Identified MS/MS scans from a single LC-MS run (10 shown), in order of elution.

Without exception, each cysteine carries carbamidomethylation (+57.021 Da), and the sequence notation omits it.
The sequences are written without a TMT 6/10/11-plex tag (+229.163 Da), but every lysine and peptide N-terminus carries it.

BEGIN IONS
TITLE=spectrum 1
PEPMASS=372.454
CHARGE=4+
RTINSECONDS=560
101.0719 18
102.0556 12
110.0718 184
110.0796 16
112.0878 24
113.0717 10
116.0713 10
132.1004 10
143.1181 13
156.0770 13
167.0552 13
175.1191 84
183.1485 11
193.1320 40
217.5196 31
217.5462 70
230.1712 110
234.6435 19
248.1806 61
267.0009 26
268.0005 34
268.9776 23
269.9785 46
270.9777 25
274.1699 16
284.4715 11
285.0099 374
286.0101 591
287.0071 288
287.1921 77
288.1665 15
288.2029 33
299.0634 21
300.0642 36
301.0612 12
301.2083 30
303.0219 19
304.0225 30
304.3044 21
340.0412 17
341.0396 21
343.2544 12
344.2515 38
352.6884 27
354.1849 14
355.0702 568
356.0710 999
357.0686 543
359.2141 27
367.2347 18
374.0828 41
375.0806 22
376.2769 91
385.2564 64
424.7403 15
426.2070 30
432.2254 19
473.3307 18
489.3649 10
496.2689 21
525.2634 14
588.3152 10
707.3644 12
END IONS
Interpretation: HAHEM(ox)M(ox)LK
Certainty: probable
Intensity explained: 11%
Peak identities: 376.2769 [y1], 489.3649 [y2], 525.2634 [y6++], 367.2347 [b1], 288.1665 [b3++], 352.6884 [b4++], 426.2070 [b5++], 284.4715 [b5+++], 496.2689 [precursor+++], 102.0556 [immonium E], 110.0718 [immonium H], 230.1712 [tag ion]

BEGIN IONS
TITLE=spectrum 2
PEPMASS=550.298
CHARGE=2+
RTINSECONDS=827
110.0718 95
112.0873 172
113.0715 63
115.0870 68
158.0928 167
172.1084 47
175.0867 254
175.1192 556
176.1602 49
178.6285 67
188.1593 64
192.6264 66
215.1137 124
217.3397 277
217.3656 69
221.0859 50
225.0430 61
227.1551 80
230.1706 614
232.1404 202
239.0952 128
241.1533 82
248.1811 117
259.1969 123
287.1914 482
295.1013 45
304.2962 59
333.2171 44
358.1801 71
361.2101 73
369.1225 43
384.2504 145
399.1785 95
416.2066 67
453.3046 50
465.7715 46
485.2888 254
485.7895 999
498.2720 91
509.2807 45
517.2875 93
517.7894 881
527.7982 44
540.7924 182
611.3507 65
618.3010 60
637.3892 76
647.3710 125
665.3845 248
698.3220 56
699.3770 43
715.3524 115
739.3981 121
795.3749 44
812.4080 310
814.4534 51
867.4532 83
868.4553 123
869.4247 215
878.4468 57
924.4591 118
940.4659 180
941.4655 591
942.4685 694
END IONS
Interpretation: MHLQEGR
Certainty: confident
Intensity explained: 22%
Peak identities: 175.1192 [y1], 232.1404 [y2], 361.2101 [b1], 498.2720 [b2], 611.3507 [b3], 868.4553 [b5], 158.0928 [y1-NH3], 215.1137 [y2-NH3], 333.2171 [a1], 110.0718 [immonium H], 112.0873 [immonium R-NH3], 230.1706 [tag ion]

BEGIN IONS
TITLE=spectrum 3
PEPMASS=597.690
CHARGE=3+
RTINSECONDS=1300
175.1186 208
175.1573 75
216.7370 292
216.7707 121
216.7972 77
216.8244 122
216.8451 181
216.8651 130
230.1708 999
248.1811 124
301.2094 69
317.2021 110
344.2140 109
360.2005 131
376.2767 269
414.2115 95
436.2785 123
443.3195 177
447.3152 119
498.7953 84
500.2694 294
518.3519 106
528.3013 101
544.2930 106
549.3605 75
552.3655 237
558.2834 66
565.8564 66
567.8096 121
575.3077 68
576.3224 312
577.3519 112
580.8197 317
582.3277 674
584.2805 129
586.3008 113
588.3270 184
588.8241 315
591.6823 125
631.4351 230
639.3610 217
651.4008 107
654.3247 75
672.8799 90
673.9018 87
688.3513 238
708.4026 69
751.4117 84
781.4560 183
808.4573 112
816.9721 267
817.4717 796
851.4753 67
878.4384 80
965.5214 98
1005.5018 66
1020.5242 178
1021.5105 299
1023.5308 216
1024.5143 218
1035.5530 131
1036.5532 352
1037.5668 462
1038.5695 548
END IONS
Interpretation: SQGADKDLAAK
Certainty: confident
Intensity explained: 24%
Peak identities: 376.2767 [y1], 447.3152 [y2], 518.3519 [y3], 631.4351 [y4], 552.3655 [y6++], 673.9018 [y9++], 317.2021 [b1], 688.3513 [b5], 580.8197 [b7++], 672.8799 [b9++], 708.4026 [b10++], 591.6823 [precursor-H2O+++], 230.1708 [tag ion]

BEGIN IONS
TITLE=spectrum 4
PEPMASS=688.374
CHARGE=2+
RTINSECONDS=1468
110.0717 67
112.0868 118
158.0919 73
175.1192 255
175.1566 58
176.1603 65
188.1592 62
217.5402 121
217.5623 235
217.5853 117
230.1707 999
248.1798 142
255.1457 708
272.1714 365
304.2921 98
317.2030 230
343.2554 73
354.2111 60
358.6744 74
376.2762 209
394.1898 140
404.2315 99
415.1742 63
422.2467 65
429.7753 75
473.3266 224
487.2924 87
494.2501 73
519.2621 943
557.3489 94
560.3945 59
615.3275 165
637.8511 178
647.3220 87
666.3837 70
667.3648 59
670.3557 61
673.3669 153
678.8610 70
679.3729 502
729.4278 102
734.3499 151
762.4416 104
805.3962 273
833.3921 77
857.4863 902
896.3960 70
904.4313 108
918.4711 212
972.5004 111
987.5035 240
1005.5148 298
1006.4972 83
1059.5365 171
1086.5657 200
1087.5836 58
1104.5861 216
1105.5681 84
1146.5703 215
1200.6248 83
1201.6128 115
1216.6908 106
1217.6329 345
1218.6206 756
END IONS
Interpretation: SSDGASALSVPR
Certainty: confident
Intensity explained: 60%
Peak identities: 175.1192 [y1], 272.1714 [y2], 729.4278 [y7], 857.4863 [y9], 972.5004 [y10], 1059.5365 [y11], 317.2030 [b1], 404.2315 [b2], 519.2621 [b3], 647.3220 [b5], 734.3499 [b6], 805.3962 [b7], 918.4711 [b8], 1005.5148 [b9], 1104.5861 [b10], 1201.6128 [b11], 158.0919 [y1-NH3], 255.1457 [y2-NH3], 354.2111 [y3-NH3], 987.5035 [b9-H2O], 1086.5657 [b10-H2O], 679.3729 [precursor-H2O++], 112.0868 [immonium R-NH3], 230.1707 [tag ion]

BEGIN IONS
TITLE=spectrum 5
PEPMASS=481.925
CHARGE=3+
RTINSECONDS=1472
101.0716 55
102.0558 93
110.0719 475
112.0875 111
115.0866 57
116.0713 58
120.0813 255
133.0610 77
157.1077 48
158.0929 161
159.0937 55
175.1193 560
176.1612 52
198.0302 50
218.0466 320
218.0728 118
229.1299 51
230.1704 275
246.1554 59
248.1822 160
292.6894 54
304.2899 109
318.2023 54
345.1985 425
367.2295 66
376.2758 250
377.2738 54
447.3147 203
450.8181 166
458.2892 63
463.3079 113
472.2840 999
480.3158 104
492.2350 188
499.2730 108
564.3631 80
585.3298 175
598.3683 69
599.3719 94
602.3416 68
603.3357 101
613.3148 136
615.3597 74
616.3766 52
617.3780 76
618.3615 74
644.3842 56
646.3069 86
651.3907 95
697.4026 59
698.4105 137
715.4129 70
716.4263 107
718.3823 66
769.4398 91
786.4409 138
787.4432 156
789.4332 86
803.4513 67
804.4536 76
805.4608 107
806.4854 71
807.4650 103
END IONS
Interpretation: DM(ox)PGFSTSK
Certainty: confident
Intensity explained: 21%
Peak identities: 376.2758 [y1], 463.3079 [y2], 564.3631 [y3], 651.3907 [y4], 345.1985 [b1], 492.2350 [b2], 646.3069 [b4], 120.0813 [immonium F], 230.1704 [tag ion]

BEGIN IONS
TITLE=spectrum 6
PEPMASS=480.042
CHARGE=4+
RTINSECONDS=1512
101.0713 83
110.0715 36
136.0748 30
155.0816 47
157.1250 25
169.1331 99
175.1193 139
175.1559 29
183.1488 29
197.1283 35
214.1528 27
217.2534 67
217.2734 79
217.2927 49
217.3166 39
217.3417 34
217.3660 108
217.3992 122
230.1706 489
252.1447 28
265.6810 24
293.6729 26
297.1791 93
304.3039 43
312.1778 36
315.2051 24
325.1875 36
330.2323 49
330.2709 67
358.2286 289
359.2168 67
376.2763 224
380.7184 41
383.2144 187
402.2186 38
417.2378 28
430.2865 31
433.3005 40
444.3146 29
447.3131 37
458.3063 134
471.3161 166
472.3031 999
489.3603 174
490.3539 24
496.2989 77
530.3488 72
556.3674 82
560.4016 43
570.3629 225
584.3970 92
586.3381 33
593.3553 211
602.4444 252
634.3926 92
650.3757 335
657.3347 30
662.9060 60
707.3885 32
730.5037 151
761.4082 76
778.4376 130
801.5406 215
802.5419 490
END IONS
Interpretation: ELNKPVQGPLAHR
Certainty: confident
Intensity explained: 47%
Peak identities: 175.1193 [y1], 312.1778 [y2], 383.2144 [y3], 496.2989 [y4], 593.3553 [y5], 297.1791 [y5++], 650.3757 [y6], 778.4376 [y7], 359.2168 [b1], 472.3031 [b2], 586.3381 [b3], 570.3629 [b6++], 634.3926 [b7++], 662.9060 [b8++], 761.4082 [y7-NH3], 325.1875 [int. PVQ], 101.0713 [immonium Q], 110.0715 [immonium H], 230.1706 [tag ion]

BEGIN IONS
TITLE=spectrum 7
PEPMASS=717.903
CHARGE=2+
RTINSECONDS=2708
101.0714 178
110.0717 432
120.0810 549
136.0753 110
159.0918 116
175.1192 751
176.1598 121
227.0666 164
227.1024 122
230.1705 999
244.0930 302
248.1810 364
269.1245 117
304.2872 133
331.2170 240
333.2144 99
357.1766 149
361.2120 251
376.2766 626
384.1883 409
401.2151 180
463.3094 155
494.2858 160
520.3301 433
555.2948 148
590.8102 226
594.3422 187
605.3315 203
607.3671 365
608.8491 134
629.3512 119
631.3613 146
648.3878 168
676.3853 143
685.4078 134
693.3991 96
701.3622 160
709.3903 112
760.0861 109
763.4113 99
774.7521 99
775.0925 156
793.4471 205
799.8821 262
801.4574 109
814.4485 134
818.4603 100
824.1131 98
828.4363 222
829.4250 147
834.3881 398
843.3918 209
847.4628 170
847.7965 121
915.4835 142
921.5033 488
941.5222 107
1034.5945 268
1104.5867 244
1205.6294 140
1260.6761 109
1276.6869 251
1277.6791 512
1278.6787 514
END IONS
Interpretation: TYIWQIPER
Certainty: confident
Intensity explained: 35%
Peak identities: 175.1192 [y1], 401.2151 [y3], 828.4363 [y6], 941.5222 [y7], 1104.5867 [y8], 331.2170 [b1], 494.2858 [b2], 607.3671 [b3], 793.4471 [b4], 921.5033 [b5], 1034.5945 [b6], 1260.6761 [b8], 384.1883 [y3-NH3], 709.3903 [precursor-NH3++], 101.0714 [immonium Q], 136.0753 [immonium Y], 159.0918 [immonium W], 230.1705 [tag ion]

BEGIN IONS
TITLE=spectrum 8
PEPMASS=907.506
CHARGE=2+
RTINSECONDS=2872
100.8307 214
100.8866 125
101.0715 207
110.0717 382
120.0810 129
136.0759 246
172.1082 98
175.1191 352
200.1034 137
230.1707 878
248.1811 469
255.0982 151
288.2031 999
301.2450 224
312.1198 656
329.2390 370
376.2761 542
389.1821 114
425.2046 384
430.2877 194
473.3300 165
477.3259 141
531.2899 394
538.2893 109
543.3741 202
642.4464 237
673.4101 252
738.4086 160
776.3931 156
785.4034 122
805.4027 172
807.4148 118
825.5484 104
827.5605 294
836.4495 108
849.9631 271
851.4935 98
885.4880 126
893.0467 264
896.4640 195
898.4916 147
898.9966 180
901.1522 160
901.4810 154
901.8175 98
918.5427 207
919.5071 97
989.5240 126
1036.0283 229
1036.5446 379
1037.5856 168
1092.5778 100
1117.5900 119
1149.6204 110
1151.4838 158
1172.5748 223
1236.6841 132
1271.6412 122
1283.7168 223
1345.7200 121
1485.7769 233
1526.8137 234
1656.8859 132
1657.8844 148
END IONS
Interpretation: VTLVFEHIDQDLR
Certainty: confident
Intensity explained: 45%
Peak identities: 175.1191 [y1], 288.2031 [y2], 531.2899 [y4], 896.4640 [y7], 1172.5748 [y9], 1271.6412 [y10], 1485.7769 [y12], 329.2390 [b1], 430.2877 [b2], 543.3741 [b3], 642.4464 [b4], 918.5427 [b6], 1283.7168 [b9], 1526.8137 [b11], 1037.5856 [b7-H2O], 301.2450 [a1], 898.4916 [precursor-H2O++], 898.9966 [precursor-NH3++], 101.0715 [immonium Q], 110.0717 [immonium H], 120.0810 [immonium F], 230.1707 [tag ion]

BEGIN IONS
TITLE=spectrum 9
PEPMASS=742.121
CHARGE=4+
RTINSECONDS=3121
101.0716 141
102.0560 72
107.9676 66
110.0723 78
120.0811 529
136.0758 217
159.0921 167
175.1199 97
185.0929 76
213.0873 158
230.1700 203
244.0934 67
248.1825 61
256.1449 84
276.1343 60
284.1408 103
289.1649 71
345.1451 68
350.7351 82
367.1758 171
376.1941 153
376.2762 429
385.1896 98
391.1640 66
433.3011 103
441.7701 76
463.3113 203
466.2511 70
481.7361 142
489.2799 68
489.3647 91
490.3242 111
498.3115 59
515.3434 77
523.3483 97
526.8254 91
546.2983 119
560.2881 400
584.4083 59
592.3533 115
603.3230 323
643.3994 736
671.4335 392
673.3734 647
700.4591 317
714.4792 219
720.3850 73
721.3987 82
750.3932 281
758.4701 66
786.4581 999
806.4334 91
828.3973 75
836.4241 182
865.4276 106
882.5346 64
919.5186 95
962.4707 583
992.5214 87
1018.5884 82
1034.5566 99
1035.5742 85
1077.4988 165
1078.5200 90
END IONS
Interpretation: ASGDLLPWTVSEQFQDPDFGGLSGGR
Certainty: confident
Intensity explained: 55%
Peak identities: 175.1199 [y1], 289.1649 [y3], 376.1941 [y4], 489.2799 [y5], 546.2983 [y6], 603.3230 [y7], 750.3932 [y8], 865.4276 [y9], 962.4707 [y10], 481.7361 [y10++], 1077.4988 [y11], 560.2881 [b4], 673.3734 [b5], 786.4581 [b6], 185.0929 [int. DP-CO], 213.0873 [int. DP], 244.0934 [int. QD], 256.1449 [int. PW-CO], 276.1343 [int. QF], 284.1408 [int. PW], 367.1758 [int. PWT-H2O], 385.1896 [int. PWT], 391.1640 [int. FQD], 101.0716 [immonium Q], 102.0560 [immonium E], 120.0811 [immonium F], 159.0921 [immonium W], 230.1700 [tag ion]

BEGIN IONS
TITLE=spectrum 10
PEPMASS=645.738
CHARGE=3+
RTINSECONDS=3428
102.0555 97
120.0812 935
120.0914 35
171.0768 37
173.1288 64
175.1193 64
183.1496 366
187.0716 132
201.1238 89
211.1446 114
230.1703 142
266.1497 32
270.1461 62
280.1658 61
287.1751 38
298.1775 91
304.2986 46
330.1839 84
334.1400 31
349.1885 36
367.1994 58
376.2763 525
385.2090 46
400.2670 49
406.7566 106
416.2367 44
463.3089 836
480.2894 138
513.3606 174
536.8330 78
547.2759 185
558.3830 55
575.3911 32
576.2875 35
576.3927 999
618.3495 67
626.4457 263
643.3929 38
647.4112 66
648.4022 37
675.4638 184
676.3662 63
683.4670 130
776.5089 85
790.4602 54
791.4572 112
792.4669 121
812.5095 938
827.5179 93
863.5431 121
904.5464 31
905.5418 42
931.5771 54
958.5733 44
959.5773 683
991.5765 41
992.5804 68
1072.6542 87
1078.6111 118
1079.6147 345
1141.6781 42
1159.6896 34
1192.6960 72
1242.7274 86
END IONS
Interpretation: GLLIGEFLSTVLSK
Certainty: confident
Intensity explained: 68%
Peak identities: 376.2763 [y1], 463.3089 [y2], 576.3927 [y3], 675.4638 [y4], 776.5089 [y5], 863.5431 [y6], 513.3606 [b3], 626.4457 [b4], 683.4670 [b5], 812.5095 [b6], 959.5773 [b7], 1072.6542 [b8], 1159.6896 [b9], 558.3830 [y3-H2O], 1141.6781 [b9-H2O], 1242.7274 [b10-H2O], 931.5771 [a7], 173.1288 [int. LS-CO], 187.0716 [int. GE], 201.1238 [int. LS], 334.1400 [int. GEF], 102.0555 [immonium E], 120.0812 [immonium F], 230.1703 [tag ion]

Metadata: Organism of origin: Rattus norvegicus. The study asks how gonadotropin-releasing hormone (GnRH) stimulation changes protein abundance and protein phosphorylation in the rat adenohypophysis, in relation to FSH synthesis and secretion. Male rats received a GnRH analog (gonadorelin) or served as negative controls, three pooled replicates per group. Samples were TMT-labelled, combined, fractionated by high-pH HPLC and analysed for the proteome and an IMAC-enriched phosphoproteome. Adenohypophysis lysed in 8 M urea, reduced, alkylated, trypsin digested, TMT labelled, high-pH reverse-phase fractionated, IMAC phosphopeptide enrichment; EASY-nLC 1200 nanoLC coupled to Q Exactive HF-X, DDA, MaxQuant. Conditions of this sample: material: adenohypophysis; multiplexed conditions: negative control and GnRH (gonadorelin) treated. Enzymatic digestion was performed using trypsin. Tandem mass spectra were obtained by HCD.